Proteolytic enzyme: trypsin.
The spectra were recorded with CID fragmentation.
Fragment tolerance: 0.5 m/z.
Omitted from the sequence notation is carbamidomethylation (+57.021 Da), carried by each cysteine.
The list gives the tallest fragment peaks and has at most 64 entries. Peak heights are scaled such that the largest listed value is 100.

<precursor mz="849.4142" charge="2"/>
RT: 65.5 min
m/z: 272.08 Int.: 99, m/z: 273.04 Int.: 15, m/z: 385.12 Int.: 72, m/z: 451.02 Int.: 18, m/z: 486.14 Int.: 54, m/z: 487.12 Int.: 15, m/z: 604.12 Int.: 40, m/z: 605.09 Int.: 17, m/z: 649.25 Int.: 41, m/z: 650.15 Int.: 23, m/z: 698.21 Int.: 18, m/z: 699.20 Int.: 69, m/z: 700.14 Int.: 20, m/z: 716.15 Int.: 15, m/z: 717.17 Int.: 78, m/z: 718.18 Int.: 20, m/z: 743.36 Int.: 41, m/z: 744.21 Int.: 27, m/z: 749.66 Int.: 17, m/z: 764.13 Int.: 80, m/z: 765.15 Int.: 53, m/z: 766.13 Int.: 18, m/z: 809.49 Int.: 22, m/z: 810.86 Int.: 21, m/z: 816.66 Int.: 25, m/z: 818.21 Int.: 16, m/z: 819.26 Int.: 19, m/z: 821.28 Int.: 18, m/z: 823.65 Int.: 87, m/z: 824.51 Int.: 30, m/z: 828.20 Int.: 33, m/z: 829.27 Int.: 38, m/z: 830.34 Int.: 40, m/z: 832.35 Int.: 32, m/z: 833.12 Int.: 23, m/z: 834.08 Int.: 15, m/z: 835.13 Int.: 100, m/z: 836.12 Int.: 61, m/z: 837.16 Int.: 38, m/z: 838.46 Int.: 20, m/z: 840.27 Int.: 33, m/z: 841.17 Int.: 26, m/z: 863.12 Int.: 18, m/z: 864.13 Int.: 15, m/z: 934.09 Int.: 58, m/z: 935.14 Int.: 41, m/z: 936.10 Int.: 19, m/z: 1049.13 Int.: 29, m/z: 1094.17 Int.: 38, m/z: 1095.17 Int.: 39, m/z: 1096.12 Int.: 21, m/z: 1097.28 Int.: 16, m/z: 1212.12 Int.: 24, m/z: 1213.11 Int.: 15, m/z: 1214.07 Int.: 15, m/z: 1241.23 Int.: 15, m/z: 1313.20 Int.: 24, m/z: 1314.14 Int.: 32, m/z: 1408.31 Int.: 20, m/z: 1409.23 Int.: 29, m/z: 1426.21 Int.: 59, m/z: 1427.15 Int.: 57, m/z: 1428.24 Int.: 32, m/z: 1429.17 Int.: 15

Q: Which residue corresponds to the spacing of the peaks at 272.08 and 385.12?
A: The gap amounts to 113.04; the matching residue is leucine or isoleucine (L/I) at residue mass 113.08.

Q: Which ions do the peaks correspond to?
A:
272.08 y2+ +PR
385.12 y3+ +L
486.14 y4+ +T
649.25 y5+ +Y
835.13 y7+ +AD
1094.17 y9+ +CV
1241.23 y10+ +F
743.36 y12++ +ED
604.12 b5+
863.12 b7+ +CV
1049.13 b9+ +AD
1212.12 b10+ +Y
1313.20 b11+ +T
818.21 y7-NH3+
764.13 y6+ or b6+
934.09 y8+ or b8+
840.27 precursor-H2O++
487.12 y4+ M+1
605.09 b5+ M+1
650.15 y5+ M+1
836.12 y7+ M+1
1213.11 b10+ M+1

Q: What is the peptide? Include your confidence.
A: IVEDFCVADYTLPR
Assignment confidence: 99%